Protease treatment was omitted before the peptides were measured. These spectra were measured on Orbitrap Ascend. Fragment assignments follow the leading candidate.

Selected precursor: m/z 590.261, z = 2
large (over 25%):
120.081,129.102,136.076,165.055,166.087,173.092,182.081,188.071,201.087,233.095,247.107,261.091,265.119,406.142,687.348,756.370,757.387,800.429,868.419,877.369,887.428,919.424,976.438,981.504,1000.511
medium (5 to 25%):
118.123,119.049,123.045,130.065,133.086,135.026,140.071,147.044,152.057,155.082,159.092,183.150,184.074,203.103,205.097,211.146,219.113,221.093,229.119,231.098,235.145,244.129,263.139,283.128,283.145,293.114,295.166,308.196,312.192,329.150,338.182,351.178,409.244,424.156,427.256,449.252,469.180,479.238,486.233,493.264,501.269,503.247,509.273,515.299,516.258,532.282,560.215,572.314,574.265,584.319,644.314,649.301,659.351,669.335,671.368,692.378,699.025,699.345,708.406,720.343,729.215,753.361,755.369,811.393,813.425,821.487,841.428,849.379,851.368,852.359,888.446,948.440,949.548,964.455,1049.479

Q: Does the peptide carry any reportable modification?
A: No, none.

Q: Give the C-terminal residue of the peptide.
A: Tyrosine [Y].

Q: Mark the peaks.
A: 182.081 = y1; 338.182 = y2; 584.319 = y4; 699.345 = y5; 756.370 = y6; 919.424 = y7; 261.091 = b2; 424.156 = b3; 406.142 = b3-H2O; 233.095 = a2; 120.081 = imm F; 136.076 = imm Y

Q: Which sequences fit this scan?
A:
1) MEYGDFVRY (99%)

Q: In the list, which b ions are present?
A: b2 and b3.

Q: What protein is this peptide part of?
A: Calpain-15 (CAPN15, O75808), residues 775 to 783.

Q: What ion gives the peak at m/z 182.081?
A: That's y1 at m/z 182.081, in other words the last residue (Y), charge 1+.

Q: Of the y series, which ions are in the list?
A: y1, y2, y4, y5, y6 and y7.